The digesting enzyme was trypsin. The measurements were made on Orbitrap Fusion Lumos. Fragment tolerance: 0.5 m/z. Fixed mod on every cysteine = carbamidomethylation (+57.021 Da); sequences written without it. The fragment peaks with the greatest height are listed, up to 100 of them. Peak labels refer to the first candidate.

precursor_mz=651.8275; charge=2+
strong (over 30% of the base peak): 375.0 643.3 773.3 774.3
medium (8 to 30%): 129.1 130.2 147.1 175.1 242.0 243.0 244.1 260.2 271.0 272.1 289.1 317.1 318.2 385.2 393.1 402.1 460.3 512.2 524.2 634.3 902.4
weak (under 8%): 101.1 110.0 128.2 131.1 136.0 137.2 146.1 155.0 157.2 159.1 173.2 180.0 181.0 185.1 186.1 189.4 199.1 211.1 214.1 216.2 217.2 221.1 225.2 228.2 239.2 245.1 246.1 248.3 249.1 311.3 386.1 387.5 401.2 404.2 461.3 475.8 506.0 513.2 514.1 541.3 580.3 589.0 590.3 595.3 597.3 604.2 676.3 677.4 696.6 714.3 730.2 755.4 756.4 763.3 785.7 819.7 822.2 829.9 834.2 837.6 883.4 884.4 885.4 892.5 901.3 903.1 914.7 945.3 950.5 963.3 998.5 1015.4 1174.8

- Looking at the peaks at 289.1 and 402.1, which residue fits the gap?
  The difference is 113.0, which corresponds to leucine or isoleucine (L/I), residue mass 113.1.

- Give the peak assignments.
  175.1 -> y1 +R, 460.3 -> y4 +ATL, 676.3 -> y6 +SE, 773.3 -> y7 +P, 289.1 -> b2 +QC, 402.1 -> b3 +L, 1015.4 -> b9, 755.4 -> y7-H2O, 756.4 -> y7-NH3, 883.4 -> y8-H2O, 884.4 -> y8-NH3, 271.0 -> b2-H2O, 272.1 -> b2-NH3, 385.2 -> b3-NH3, 512.2 -> b4-H2O, 101.1 -> a1, 461.3 -> y4 13C

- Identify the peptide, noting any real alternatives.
    QCLQPSEATLR - 99%

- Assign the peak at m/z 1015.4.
  m/z 1015.4: b9, the first 9 residues (QCLQPSEAT), charge 1+.

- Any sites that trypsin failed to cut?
  No.